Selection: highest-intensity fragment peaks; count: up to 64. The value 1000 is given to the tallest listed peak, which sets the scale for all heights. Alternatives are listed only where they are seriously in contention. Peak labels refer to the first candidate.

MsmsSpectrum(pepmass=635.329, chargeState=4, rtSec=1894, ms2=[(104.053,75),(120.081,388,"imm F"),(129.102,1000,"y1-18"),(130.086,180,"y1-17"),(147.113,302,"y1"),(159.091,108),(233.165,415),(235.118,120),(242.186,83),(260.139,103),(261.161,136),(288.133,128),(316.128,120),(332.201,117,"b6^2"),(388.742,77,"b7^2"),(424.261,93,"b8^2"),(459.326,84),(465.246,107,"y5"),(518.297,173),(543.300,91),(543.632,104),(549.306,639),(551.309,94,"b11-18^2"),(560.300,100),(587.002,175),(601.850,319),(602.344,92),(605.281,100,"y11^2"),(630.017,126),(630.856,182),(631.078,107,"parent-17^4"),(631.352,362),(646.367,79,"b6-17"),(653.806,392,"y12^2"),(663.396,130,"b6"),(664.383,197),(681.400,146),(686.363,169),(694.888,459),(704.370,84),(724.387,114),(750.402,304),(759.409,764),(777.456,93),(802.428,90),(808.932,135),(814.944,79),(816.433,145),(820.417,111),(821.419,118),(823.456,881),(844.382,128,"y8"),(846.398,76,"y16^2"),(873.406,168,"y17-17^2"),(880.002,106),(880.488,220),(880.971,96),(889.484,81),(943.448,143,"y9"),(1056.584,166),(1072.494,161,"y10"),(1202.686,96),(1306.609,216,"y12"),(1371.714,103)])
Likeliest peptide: QLRPVS(-18.01)IANGTIPHEVYSEFGGGK
Confidence in the match: less likely
Lower-ranked matches: none close

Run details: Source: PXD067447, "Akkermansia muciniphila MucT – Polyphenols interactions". Sample from Akkermansia muciniphila ATCC BAA-835. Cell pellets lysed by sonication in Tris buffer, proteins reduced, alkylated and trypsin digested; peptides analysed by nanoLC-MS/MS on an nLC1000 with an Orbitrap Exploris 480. Recorded for this sample: strain: MucT (ATCC BAA-835); material: cells; medium: basal medium; treatment: vehicle control; time: 21 h. For digestion, trypsin was used. The instrument in this experiment was Orbitrap Exploris 480; ions were fragmented by HCD.